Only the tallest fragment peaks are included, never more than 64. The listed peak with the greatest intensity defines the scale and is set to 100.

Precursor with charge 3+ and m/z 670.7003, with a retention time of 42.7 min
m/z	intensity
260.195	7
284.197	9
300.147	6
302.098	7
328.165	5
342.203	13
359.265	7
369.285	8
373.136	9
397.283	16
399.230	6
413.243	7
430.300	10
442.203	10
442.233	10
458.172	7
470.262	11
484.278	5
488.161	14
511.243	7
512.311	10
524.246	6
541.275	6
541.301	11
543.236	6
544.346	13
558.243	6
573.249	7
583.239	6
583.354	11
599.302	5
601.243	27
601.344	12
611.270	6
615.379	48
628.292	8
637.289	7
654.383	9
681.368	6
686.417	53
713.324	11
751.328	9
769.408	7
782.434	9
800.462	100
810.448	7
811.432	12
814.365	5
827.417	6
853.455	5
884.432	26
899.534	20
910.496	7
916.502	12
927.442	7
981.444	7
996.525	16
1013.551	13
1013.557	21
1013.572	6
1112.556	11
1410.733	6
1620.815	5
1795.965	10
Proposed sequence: VAIIDAADDLNVNAANAVLK, almost certain
Mods: none
Molecular formula: C87H148N24O30
Error: -0.1 ppm
Matched intensity: 51%
Bond coverage: 16 of 19
Source protein: DNA polymerase III, delta' subunit (CCNA_01899, A0A0H3C919)
Protein positions: 129-148
Organism: Caulobacter vibrioides
Residues the ladder does not order: V1-I3, L19-K20
Annotation:
260.195	7	y2+
284.197	9	b3+
300.147	6	none
302.098	7	internal-ADD
328.165	5	none
342.203	13	internal-IID
359.265	7	y3+
369.285	8	a4+
373.136	9	internal-DAAD
397.283	16	b4+
399.230	6	none
413.243	7	none
430.300	10	y4+
442.203	10	none
442.233	10	none
458.172	7	none
470.262	11	none
484.278	5	none
488.161	14	none
511.243	7	none
512.311	10	b5+
524.246	6	none
541.275	6	none
541.301	11	none
543.236	6	none
544.346	13	y5+
558.243	6	none
573.249	7	none
583.239	6	none
583.354	11	b6+
599.302	5	none
601.243	27	none
601.344	12	none
611.270	6	none
615.379	48	y6+
628.292	8	none
637.289	7	none
654.383	9	b7+
681.368	6	none
686.417	53	y7+
713.324	11	none
751.328	9	none
769.408	7	b8+
782.434	9	none
800.462	100	y8+
810.448	7	none
811.432	12	none
814.365	5	none
827.417	6	none
853.455	5	none
884.432	26	b9+
899.534	20	y9+
910.496	7	none
916.502	12	none
927.442	7	none
981.444	7	none
996.525	16	none
1013.551	13	none
1013.557	21	none
1013.572	6	y10+
1112.556	11	none
1410.733	6	y14-NH3+
1620.815	5	none
1795.965	10	none

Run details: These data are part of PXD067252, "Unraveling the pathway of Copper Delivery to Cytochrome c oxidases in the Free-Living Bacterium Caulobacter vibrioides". Sampled organism(s): Caulobacter vibrioides NA1000. Sample details: strain: NA1000; material: whole cells. Cleavage enzyme: trypsin. Mass spectrometer: timsTOF Pro.